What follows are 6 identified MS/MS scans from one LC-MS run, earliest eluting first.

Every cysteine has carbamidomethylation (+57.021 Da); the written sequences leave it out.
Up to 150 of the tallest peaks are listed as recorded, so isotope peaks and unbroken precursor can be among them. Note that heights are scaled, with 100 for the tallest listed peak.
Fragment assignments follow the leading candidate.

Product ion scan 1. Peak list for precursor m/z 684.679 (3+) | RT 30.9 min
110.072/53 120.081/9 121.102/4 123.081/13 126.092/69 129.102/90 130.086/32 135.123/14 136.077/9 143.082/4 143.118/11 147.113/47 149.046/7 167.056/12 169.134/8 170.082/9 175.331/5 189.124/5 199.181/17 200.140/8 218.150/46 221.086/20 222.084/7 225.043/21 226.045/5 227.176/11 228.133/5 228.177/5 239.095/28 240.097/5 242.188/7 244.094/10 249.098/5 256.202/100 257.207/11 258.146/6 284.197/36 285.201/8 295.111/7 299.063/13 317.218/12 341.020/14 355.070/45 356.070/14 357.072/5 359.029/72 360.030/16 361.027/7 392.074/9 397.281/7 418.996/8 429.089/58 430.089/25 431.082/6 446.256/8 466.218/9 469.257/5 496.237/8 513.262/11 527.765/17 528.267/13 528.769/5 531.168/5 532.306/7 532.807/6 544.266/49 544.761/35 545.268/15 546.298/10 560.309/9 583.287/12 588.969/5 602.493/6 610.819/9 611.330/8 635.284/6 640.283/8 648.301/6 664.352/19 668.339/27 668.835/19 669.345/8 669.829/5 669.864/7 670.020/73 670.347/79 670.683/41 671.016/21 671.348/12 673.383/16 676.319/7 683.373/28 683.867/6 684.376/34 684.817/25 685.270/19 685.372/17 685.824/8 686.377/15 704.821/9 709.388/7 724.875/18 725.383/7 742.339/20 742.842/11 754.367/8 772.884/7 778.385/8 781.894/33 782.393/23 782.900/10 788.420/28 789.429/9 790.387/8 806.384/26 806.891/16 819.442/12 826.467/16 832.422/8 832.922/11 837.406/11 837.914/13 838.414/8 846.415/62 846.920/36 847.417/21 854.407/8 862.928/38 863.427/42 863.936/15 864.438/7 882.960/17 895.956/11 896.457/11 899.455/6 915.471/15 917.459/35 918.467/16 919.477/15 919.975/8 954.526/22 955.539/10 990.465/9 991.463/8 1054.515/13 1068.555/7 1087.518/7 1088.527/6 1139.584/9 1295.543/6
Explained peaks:
imm(H)	110.072
y1-H2O	129.102
y1-NH3	130.086
y1	147.113
y2-H2O	200.140
y2	218.150
y3	317.218
y4	446.256
y9²⁺	527.765
y9²⁺ iso1	528.267
y9²⁺ iso2	528.769
y5	560.309
y10-NH3²⁺	583.287
y6	673.383
y12-NH3²⁺	676.319
y13²⁺	742.339
y13²⁺ iso1	742.842
y7	788.420
y7 iso1	789.429
y14²⁺	806.384
y14²⁺ iso1	806.891
y15-NH3²⁺	854.407
y15²⁺	862.928
y15²⁺ iso1	863.427
y15²⁺ iso2	863.936
y15²⁺ iso3	864.438
y8-H2O	899.455
y8	917.459
y8 iso1	918.467
y8 iso2	919.477
y9	1054.515
Putative peptide: K(mal)IIKDGEQHEDLNEVAK
Reliability: 0.98
Share of listed intensity explained: 26%
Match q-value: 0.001
Observed mass: 2051.015 Da

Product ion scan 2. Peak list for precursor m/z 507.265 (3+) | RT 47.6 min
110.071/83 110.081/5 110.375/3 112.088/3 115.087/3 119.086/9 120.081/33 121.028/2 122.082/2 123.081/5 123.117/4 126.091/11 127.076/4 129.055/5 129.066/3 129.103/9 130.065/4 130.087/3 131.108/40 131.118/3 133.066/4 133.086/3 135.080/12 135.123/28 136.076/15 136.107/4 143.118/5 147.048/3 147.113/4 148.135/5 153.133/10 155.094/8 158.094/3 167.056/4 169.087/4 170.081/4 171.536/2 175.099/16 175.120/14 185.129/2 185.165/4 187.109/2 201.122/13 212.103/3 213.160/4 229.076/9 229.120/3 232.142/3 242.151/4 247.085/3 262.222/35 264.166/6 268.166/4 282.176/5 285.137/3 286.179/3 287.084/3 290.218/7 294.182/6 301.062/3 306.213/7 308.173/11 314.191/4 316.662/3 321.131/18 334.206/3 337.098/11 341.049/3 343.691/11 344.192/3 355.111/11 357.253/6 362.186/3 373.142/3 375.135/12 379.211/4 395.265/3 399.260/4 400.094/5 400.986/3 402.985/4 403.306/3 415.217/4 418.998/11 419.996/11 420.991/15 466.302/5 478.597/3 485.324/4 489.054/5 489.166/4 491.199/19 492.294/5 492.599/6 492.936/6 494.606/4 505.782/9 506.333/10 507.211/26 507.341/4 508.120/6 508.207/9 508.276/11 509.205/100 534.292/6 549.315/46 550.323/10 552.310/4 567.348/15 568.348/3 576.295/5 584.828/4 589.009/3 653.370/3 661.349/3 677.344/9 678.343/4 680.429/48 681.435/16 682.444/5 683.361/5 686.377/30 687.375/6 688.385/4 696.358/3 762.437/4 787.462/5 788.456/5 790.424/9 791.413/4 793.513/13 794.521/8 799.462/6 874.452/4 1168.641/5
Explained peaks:
imm(H)	110.071
imm(R-NH3)	112.088
imm(F)	120.081
y1-NH3	158.094
y1	175.120
y2	232.142
LHG internal	308.173
y6²⁺	343.691
y6²⁺ iso1	344.192
y3-NH3	362.186
y3	379.211
y4	492.294
y10²⁺	534.292
y5	549.315
y5 iso1	550.323
y11-NH3²⁺	576.295
y12-NH3²⁺	683.361
y6	686.377
y6 iso1	687.375
y7	799.462
y11	1168.641
Putative peptide: HK(mal)TGPNLHGLFGR
Reliability: 0.99
Share of listed intensity explained: 24%
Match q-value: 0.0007
Observed mass: 1518.773 Da

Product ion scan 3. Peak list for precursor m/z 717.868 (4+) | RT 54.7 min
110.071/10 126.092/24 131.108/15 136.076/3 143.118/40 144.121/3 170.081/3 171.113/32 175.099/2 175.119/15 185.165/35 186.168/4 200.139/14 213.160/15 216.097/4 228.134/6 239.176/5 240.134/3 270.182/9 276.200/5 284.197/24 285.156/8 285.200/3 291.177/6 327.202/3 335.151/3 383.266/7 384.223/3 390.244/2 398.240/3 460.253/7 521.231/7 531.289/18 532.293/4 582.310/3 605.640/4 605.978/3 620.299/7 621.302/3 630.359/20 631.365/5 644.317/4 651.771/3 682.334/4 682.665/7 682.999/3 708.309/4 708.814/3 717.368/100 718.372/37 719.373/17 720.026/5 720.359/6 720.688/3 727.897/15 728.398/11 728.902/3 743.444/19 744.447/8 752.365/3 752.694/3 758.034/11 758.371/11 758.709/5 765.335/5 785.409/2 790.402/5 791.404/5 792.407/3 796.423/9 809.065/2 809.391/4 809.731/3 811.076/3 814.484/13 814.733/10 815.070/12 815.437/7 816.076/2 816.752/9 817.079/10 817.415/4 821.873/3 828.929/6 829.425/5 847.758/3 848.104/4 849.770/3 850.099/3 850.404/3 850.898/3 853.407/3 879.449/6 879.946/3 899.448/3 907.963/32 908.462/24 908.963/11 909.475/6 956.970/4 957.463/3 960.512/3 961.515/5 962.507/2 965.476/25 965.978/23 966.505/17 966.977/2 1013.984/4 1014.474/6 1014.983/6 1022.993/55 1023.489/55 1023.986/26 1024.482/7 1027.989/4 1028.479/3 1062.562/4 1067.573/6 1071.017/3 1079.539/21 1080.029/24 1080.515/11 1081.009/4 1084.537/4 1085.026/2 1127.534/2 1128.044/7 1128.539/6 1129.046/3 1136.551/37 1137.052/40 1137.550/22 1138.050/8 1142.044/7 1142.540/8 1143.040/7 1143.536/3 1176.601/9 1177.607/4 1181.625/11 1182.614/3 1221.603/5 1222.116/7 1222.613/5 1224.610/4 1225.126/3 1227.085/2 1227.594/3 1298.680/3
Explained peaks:
imm(H)	110.071
imm(Y)	136.076
a2	143.118
a2 iso1	144.121
b2	171.113
y1	175.119
VI-CO internal	185.165
VI-CO internal iso1	186.168
NI-CO internal	200.139
VI internal	213.160
NI internal	228.134
b3	284.197
b3 iso1	285.200
b4	383.266
y4	460.253
y5	531.289
y5 iso1	532.293
y17³⁺	605.640
y17³⁺ iso1	605.978
y6	630.359
y6 iso1	631.365
y19³⁺	682.334
y19³⁺ iso1	682.665
y19³⁺ iso2	682.999
y20³⁺	720.026
y20³⁺ iso1	720.359
y20³⁺ iso2	720.688
y13²⁺	727.897
y13²⁺ iso1	728.398
y13²⁺ iso2	728.902
y7	743.444
y7 iso1	744.447
y21³⁺	758.034
y21³⁺ iso1	758.371
y21³⁺ iso2	758.709
y14²⁺	785.409
y8	814.484
y15²⁺	828.929
y15²⁺ iso1	829.425
y16²⁺	879.449
y16²⁺ iso1	879.946
y17-NH3²⁺	899.448
y17²⁺	907.963
y17²⁺ iso1	908.462
y17²⁺ iso2	908.963
y18-NH3²⁺	956.970
y18²⁺	965.476
y18²⁺ iso1	965.978
y19-H2O²⁺	1013.984
y19-NH3²⁺	1014.474
y19-NH3²⁺ iso1	1014.983
y19²⁺	1022.993
y19²⁺ iso1	1023.489
y19²⁺ iso2	1023.986
y19²⁺ iso3	1024.482
b18²⁺	1027.989
y20²⁺	1079.539
y21-H2O²⁺	1127.534
y21-NH3²⁺	1128.044
y21-NH3²⁺ iso1	1128.539
y21-NH3²⁺ iso2	1129.046
y21²⁺	1136.551
y21²⁺ iso1	1137.052
y21²⁺ iso2	1137.550
y21²⁺ iso3	1138.050
b23-H2O²⁺	1224.610
y12	1298.680
Putative peptide: AVIVK(mal)NIDDGTSDRPYSHALVAGIDR
Reliability: 0.99
Share of listed intensity explained: 59%
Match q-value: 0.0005
Taxon: Mus musculus
Observed mass: 2867.443 Da

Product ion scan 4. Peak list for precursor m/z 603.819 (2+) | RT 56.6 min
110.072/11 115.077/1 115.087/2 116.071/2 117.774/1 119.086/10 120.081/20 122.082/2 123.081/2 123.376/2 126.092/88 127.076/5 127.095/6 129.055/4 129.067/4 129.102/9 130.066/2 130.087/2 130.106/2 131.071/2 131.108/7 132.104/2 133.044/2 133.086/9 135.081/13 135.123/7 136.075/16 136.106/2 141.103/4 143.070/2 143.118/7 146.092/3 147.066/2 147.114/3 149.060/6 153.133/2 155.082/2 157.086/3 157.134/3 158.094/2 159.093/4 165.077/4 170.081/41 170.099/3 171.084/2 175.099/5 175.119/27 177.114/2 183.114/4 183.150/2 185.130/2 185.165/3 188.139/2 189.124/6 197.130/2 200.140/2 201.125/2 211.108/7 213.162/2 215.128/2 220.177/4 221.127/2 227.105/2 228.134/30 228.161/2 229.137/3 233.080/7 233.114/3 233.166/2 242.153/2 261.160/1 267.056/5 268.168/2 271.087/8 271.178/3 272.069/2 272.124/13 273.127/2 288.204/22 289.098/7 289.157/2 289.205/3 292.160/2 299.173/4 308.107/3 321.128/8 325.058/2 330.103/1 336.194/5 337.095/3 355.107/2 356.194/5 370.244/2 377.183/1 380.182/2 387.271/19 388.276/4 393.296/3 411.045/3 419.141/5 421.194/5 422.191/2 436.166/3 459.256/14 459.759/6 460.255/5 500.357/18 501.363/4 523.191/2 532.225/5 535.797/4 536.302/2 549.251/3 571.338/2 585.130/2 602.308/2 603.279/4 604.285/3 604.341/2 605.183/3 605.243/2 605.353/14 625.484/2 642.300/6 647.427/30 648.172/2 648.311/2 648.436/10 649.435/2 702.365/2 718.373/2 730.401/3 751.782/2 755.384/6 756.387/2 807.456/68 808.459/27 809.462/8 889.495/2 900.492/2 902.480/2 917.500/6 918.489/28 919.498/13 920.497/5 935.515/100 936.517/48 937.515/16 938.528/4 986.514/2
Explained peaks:
imm(F)	120.081
imm(C(cam))	133.044
y1-NH3	158.094
y1	175.119
LV-CO internal	185.165
LV internal	213.162
FL-CO internal	233.166
FL internal	261.160
y2-NH3	271.178
b2	272.124
b2 iso1	273.127
y2	288.204
QC internal	289.098
y2 iso1	289.205
CF internal	308.107
y3-NH3	370.244
y3	387.271
y3 iso1	388.276
CFL internal	421.194
QCF internal	436.166
y4	500.357
y4 iso1	501.363
QCFL internal	549.251
y5	647.427
y6	807.456
y6 iso1	808.459
y6 iso2	809.462
y7-NH3	918.489
y7-NH3 iso1	919.498
y7-NH3 iso2	920.497
y7	935.515
y7 iso1	936.517
y7 iso2	937.515
Putative peptide: GK(mal)QCFLVLR
Reliability: 0.99
Share of listed intensity explained: 46%
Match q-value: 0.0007
Taxon: Mus musculus
Observed mass: 1205.623 Da

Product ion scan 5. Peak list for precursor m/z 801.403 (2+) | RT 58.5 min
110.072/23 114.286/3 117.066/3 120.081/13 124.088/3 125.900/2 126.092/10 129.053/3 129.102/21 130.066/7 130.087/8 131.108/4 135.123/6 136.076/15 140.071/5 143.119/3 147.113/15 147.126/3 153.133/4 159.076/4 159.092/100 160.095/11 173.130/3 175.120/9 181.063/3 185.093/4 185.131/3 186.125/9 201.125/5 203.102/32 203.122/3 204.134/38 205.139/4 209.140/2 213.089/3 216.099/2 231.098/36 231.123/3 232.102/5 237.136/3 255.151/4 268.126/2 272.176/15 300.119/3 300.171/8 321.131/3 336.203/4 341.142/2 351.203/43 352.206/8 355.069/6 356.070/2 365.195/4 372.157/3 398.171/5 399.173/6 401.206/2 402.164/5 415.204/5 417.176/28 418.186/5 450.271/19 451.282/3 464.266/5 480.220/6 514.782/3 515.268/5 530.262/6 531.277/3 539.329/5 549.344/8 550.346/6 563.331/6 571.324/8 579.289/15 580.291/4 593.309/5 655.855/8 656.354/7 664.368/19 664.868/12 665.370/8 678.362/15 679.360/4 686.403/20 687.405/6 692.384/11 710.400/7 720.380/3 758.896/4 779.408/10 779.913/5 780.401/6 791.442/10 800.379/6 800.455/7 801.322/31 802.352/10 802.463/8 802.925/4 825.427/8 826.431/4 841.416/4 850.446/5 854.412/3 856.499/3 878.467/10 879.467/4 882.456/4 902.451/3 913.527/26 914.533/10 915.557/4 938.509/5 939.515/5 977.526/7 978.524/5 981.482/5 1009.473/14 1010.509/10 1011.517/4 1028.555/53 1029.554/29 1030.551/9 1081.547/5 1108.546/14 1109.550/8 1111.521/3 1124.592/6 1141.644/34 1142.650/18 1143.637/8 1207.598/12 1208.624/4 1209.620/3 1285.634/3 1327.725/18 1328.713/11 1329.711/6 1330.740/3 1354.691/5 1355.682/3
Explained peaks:
imm(H)	110.072
imm(F)	120.081
y1-H2O	129.102
y1-NH3	130.087
y1	147.113
imm(W)	159.092
imm(W) iso1	160.095
y2-H2O	186.125
a2	203.102
y2	204.134
y2 iso1	205.139
b2-H2O	213.089
b2	231.098
b2 iso1	232.102
HVV internal	336.203
y3	351.203
y3 iso1	352.206
b3	417.176
y4	450.271
b4	530.262
y5	549.344
y5 iso1	550.346
y6	686.403
y6 iso1	687.405
y11-NH3	1354.691
Putative peptide: TEWLDGK(mal)HVVFGK
Reliability: 0.99
Share of listed intensity explained: 36%
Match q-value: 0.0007
Taxon: Mus musculus
Observed mass: 1600.791 Da

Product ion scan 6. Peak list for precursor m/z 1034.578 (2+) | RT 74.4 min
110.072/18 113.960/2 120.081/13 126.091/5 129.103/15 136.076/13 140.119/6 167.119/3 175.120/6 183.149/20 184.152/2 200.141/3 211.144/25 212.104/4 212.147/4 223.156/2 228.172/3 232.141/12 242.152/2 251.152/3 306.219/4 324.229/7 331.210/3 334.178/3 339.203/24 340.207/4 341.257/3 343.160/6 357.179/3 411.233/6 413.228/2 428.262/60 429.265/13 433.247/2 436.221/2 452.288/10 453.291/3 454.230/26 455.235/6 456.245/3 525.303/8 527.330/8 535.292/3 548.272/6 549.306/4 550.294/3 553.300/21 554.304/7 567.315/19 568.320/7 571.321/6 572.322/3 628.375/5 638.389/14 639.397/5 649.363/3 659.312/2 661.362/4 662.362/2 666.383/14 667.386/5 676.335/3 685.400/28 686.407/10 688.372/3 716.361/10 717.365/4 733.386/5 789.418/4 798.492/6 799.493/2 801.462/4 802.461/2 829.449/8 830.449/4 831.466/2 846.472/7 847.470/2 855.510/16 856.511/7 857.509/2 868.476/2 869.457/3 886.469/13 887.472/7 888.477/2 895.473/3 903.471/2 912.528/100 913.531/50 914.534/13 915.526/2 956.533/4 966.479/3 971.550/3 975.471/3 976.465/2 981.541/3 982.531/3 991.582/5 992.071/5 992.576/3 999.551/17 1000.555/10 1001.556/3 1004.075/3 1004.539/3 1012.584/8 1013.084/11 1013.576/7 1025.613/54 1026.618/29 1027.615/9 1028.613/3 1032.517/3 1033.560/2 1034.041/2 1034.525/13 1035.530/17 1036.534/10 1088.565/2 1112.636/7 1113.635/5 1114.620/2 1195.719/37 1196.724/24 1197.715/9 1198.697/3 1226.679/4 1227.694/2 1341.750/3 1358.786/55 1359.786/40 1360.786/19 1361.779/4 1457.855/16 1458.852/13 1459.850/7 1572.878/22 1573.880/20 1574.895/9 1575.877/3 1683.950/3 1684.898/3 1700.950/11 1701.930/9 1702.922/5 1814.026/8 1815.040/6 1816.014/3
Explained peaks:
imm(Y)	136.076
y1	175.120
a2	183.149
a2 iso1	184.152
b2	211.144
b2 iso1	212.147
y2	232.141
LQ internal	242.152
b3-H2O	306.219
b3	324.229
y3	331.210
PLQ internal	339.203
PLQ internal iso1	340.207
QDV internal	343.160
LQD internal	357.179
y4-NH3	411.233
y4	428.262
y4 iso1	429.265
b4	452.288
b4 iso1	453.291
PLQD internal	454.230
PLQD internal iso1	455.235
LQDV internal	456.245
y5	527.330
YK(mal)IG internal	548.272
b5-H2O	549.306
b5-NH3	550.294
PLQDV internal	553.300
PLQDV internal iso1	554.304
b5	567.315
b5 iso1	568.320
y6	628.375
a6	638.389
a6 iso1	639.397
b6-NH3	649.363
b6	666.383
b6 iso1	667.386
y7	685.400
y7 iso1	686.407
PLQDVY internal	716.361
PLQDVY internal iso1	717.365
y8	798.492
y8 iso1	799.493
b7	829.449
b7 iso1	830.449
y9	855.510
y9 iso1	856.511
y9 iso2	857.509
y10	912.528
y10 iso1	913.531
y10 iso2	914.534
y11	1025.613
y11 iso1	1026.618
y11 iso2	1027.615
y11 iso3	1028.613
Putative peptide: LPLQDVYK(mal)IGGIGTVPVGR
Reliability: 0.99
Share of listed intensity explained: 52%
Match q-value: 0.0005
Observed mass: 2067.141 Da

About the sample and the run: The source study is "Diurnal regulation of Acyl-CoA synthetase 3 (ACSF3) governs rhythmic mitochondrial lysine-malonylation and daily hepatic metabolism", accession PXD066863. Sample organism: Mus musculus. The sample: material: liver; genotype: Acsf3 knockdown (sh-Acsf3); time: 21 hour; extract: anti-malonyl-lysine antibody enrichment; spike-in: heavy SILAC liver reference mix. Enzymatic digestion was performed using trypsin. How were the spectra acquired? On Orbitrap Exploris 480, using HCD.